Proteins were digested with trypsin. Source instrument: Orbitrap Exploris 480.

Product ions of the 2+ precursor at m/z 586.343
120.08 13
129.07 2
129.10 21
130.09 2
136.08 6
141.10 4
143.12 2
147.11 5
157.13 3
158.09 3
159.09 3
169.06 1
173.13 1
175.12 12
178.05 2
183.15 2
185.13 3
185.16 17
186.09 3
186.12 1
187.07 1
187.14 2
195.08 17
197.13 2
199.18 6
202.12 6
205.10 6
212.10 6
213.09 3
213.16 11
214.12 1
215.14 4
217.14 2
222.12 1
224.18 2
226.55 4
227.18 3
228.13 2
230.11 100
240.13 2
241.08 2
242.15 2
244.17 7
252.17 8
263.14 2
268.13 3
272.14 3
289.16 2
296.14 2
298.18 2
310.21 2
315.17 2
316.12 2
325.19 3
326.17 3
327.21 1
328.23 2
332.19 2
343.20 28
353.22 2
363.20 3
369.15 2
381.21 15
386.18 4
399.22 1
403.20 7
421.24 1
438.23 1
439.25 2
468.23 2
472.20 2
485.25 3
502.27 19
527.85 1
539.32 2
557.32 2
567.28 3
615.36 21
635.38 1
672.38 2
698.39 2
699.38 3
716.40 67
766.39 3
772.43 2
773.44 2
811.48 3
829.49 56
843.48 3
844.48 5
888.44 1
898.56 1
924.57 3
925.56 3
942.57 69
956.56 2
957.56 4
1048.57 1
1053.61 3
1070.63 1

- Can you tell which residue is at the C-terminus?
  Arginine, symbol R.

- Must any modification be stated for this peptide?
  No reportable modification.

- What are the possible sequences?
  {"TQLLTIVNNR": "99%"}

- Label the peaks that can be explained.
  y1-NH3: 158.09
y1: 175.12
internal IV-CO: 185.16
internal VN-CO: 186.12
internal LT-CO: 187.14
internal LT-H2O: 197.13
internal LL-CO: 199.18
a2: 202.12
b2-H2O: 212.10
b2-NH3: 213.09
internal IV: 213.16
internal VN: 214.12
internal LT: 215.14
internal LL: 227.18
b2: 230.11
internal QL: 242.15
y2-NH3: 272.14
y2: 289.16
internal LLT-H2O: 310.21
b3-H2O: 325.19
b3-NH3: 326.17
internal LLT: 328.23
b3: 343.20
y3-NH3: 386.18
y3: 403.20
b4-NH3: 439.25
y4-NH3: 485.25
y4: 502.27
b5-H2O: 539.32
y5: 615.36
y6-NH3: 699.38
y6: 716.40
y7-H2O: 811.48
y7: 829.49
y8-H2O: 924.57
y8: 942.57
y9-NH3: 1053.61
y9: 1070.63

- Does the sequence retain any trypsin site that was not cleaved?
  Missed sites: 0.

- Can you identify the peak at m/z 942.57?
  The peak at m/z 942.57 belongs to y8, i.e. the last 8 residues (LLTIVNNR), charge 1+.

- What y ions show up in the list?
  y1, y2, y3, y4, y5, y6, y7, y8 and y9.

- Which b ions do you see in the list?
  b2 and b3.